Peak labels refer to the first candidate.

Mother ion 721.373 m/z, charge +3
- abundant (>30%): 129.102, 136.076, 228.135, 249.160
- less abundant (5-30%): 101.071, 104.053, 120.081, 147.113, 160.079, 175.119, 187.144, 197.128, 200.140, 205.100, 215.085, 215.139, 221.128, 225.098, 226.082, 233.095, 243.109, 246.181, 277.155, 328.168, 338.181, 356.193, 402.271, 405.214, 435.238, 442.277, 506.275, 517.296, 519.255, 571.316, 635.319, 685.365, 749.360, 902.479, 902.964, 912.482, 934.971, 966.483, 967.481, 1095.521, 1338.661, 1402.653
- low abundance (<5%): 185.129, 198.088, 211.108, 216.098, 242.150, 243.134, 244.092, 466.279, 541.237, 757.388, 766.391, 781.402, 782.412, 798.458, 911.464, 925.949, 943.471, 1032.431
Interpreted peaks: 101.071: imm. Q, 104.053: imm. M, 136.076: imm. Y, 175.119: y(1), 185.129: int(AL), 198.088: int(TN-H2O), 200.140: int(NI-CO), 216.098: int(TN), 226.082: int(NE-H2O), 228.135: int(NI), 242.150: int(IQ), 243.109: int(QN), 244.092: int(NE), 249.160: a(2), 277.155: b(2), 356.193: int(IQN), 405.214: b(3), 435.238: y(3), 442.277: y(4)-CH4SO, 506.275: y(4), 519.255: b(4), 541.237: int(PNGGTN), 571.316: y(5)-CH4SO, 635.319: y(5), 685.365: y(6)-CH4SO, 749.360: y(6), 912.482: y(8)-CH4SO, 934.971: y(17)-NH3^2
Potential peptides:
1. YIQNIKPNGGTNINEALM[+15.9949]R | confident
PTMs: oxidation on M18
Formula: C92H152N28O30S
Monoisotopic mass: 2161.0950 Da
Bonds covered: 8 of 18
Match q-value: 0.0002
Measured neutral mass: 2161.097 Da

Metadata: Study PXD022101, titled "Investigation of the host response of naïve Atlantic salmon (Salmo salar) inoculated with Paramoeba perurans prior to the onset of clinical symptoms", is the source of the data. The sample originates from Salmo salar. The sample: material: blood serum. Proteolysis: trypsin. How were the spectra acquired? On Q Exactive, using HCD.